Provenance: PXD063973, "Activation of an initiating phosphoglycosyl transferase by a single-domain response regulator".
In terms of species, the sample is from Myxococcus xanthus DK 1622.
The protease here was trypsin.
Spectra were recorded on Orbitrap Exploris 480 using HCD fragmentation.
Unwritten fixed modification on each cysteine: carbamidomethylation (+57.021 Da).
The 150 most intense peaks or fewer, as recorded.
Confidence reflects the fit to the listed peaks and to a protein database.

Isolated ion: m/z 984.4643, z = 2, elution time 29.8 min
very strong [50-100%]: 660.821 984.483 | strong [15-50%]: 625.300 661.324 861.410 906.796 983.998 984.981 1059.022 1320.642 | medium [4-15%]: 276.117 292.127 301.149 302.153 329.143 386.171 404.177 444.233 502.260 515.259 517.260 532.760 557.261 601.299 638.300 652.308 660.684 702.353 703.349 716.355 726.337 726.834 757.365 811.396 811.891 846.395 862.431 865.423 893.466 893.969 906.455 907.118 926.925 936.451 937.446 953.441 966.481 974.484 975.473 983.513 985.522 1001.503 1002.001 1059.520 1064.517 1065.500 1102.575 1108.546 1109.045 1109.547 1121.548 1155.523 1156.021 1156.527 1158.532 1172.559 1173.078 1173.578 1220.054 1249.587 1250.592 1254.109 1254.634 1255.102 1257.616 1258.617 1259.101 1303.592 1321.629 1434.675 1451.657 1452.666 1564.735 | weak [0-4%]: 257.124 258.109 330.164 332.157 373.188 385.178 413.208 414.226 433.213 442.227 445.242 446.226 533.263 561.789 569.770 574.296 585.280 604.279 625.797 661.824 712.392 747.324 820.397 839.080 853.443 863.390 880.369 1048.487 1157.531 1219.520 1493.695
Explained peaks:
b13 1320.642
b10 1064.517
b8 865.423
b9 936.451
b12 1249.587
b7 702.353
b14 1451.657
y6 517.260
y4-18 329.143
y3 276.117
precursor-18(2+) 975.473
y5 404.177
b11 1121.548
b13-17 1303.592
b14 M+1 1452.666
b12 M+1 1250.592
b15 1564.735
internal MLG 302.153
b6-17 557.261
y5-18 386.171
b6 574.296
internal AQG 257.124
y3-18 258.109
internal AMLG 373.188
internal AQGQ 385.178
Best match: LAGGFQQYAQGQAMLGAAEG (secure)
PTMs: none | Molecular formula: C85H130N24O28S | Error: -3.4 ppm | Intensity explained: 19% | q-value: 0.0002 | Source protein: Antifreeze protein (MXAN_5582, Q1D0V2) | Taxon: Myxococcus xanthus